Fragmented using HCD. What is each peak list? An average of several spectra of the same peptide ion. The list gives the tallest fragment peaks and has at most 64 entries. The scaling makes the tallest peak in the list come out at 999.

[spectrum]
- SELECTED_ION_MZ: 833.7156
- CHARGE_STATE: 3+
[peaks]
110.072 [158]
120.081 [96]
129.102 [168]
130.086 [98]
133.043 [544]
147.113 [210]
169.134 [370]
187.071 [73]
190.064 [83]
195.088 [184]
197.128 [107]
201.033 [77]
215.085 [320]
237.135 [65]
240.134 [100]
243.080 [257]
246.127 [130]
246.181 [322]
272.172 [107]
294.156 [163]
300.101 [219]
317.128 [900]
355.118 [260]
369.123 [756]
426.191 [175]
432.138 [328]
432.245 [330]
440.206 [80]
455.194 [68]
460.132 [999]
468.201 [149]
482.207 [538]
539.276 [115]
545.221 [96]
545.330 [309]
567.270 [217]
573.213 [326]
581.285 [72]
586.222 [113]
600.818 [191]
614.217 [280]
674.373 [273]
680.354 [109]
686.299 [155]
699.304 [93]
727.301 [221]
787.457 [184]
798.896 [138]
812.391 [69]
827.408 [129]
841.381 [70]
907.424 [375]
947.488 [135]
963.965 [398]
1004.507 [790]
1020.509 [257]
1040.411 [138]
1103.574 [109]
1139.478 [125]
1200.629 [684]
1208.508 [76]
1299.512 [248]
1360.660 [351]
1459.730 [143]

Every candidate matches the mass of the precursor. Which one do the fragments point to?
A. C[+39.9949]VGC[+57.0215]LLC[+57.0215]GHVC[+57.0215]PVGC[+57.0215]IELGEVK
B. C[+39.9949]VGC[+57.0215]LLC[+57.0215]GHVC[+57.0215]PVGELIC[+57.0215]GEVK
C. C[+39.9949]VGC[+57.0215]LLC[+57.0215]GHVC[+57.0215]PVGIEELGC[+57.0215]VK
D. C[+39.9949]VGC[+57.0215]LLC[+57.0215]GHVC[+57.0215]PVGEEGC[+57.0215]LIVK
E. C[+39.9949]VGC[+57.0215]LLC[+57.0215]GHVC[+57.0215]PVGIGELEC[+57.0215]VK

Option A. Matches among the b and y ions: 26 for A, 24 for B, 22 for C, 23 for D and 22 for E.

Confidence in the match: 99%
Assigned peaks: 110.072 [imm(H)], 129.102 [y1-H2O], 130.086 [y1-NH3], 133.043 [imm(C(cam))], 147.113 [y1], 169.134 [int. PV-CO], 187.071 [int. GE], 195.088 [int. GH], 197.128 [int. PV], 215.085 [a2], 237.135 [int. HV], 243.080 [b2], 246.181 [y2], 294.156 [int. GHV], 300.101 [b3], 317.128 [int. VGC[+57.0215]], 355.118 [int. C[+57.0215]GH], 432.138 [a4], 432.245 [y4], 460.132 [b4], 468.201 [int. LC[+57.0215]GH], 545.221 [a5], 545.330 [y5], 573.213 [b5], 600.818 [y11++], 674.373 [y6], 686.299 [b6], 787.457 [y7], 798.896 [y14++], 827.408 [y15++], 907.424 [y16++], 947.488 [y8], 963.965 [y17++], 1004.507 [y9], 1020.509 [y18++], 1040.411 [b9], 1103.574 [y10], 1139.478 [b10], 1200.629 [y11], 1299.512 [b11], 1360.660 [y12], 1459.730 [y13]